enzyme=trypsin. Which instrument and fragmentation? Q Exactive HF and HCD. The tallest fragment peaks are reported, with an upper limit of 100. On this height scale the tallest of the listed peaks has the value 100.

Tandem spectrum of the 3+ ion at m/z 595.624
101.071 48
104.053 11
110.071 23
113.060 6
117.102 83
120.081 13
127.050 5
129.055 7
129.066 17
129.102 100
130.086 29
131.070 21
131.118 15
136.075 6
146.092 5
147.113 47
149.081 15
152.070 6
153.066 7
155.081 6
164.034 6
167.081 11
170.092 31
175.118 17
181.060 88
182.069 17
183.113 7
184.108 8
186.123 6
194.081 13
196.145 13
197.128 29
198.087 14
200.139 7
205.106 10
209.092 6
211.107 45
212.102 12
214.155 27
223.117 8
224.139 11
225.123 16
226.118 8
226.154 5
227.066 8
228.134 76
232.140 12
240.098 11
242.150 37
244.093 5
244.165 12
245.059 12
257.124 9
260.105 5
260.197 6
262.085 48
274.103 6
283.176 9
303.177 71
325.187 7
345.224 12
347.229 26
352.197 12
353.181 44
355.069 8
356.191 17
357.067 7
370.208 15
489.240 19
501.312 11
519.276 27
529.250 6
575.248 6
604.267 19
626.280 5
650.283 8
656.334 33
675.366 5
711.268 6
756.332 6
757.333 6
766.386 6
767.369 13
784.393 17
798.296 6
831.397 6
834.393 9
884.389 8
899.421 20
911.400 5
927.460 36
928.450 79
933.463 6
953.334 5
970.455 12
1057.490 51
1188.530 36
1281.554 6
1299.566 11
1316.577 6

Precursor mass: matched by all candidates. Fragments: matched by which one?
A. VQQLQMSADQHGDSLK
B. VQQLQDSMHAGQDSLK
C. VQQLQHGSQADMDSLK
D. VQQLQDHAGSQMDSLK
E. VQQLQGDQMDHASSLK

The answer is VQQLQMSADQHGDSLK, option A.

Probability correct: 99%
Fragment ions: 101.07 = Imm-Q, 104.05 = Imm-M, 110.07 = Imm-H, 129.10 = y1-H2O+, 130.09 = y1-NH3+, 147.11 = y1+, 200.14 = a2+, 211.11 = b2-NH3+, 223.12 = y4-NH3++, 228.13 = b2+, 260.20 = y2+, 274.10 = int. SAD, 347.23 = y3+, 356.19 = b3+, 370.21 = int. QQL, 519.28 = y5+, 529.25 = y10++, 650.28 = y12-NH3++, 656.33 = y6+, 766.39 = y7-H2O+, 767.37 = y7-NH3+, 784.39 = y7+, 834.39 = y15-H2O++, 899.42 = y8+, 970.46 = y9+, 1057.49 = y10+, 1188.53 = y11+, 1299.57 = y12-NH3+, 1316.58 = y12+